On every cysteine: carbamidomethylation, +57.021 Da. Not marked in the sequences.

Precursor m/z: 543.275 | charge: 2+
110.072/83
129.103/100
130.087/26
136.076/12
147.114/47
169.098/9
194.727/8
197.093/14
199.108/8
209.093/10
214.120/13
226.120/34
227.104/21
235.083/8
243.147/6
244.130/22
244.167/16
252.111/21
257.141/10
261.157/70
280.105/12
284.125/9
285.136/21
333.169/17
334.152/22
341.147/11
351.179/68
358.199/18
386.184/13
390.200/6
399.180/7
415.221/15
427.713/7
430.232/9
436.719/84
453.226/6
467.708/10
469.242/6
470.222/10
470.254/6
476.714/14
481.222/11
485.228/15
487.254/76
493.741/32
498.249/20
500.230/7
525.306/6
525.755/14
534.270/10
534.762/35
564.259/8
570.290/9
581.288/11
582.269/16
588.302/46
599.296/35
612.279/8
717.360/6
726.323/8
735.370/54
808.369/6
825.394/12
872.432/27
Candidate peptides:
1) VNHFTPENK (firm, 99%)
PTMs: none | Formula: C48H72N14O15 | Share of listed intensity explained: 84% | Source protein: Transcobalamin-1 (TCN1, P20061) | Species: Homo sapiens | Neutral mass: 1084.535 Da | Residues whose order the peaks leave open: none
Peak annotations:
* 147.114 = y1
* 261.157 = y2
* 390.200 = y3
* 487.254 = y4
* 244.130 = y4 2+
* 588.302 = y5
* 735.370 = y6
* 872.432 = y7
* 436.719 = y7 2+
* 493.741 = y8 2+
* 214.120 = b2
* 351.179 = b3
* 498.249 = b4
* 599.296 = b5
* 825.394 = b7
* 470.222 = b8 2+
* 129.103 = y1-H2O
* 130.087 = y1-NH3
* 243.147 = y2-H2O
* 469.242 = y4-H2O
* 570.290 = y5-H2O
* 717.360 = y6-H2O
* 427.713 = y7-H2O 2+
* 485.228 = y8-NH3 2+
* 197.093 = b2-NH3
* 333.169 = b3-H2O
* 334.152 = b3-NH3
* 481.222 = b4-NH3
* 581.288 = b5-H2O
* 582.269 = b5-NH3
* 808.369 = b7-NH3
* 470.254 = a4
* 534.270 = prec-H2O 2+
* 534.762 = prec-NH3 2+
* 199.108 = internal TP
* 209.093 = internal PE-H2O
* 227.104 = internal PE
* 252.111 = internal NH
* 257.141 = internal HF-CO
* 285.136 = internal HF
* 341.147 = internal PEN
* 386.184 = internal HFT
* 399.180 = internal NHF
* 500.230 = internal NHFT
* 110.072 = immonium H

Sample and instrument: The sample was prepared from Homo sapiens. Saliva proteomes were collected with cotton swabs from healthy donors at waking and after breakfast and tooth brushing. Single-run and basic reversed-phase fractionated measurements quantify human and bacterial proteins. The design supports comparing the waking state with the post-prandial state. Sample conditions: material: saliva; clinical group: healthy. Precursor fragmentation: HCD.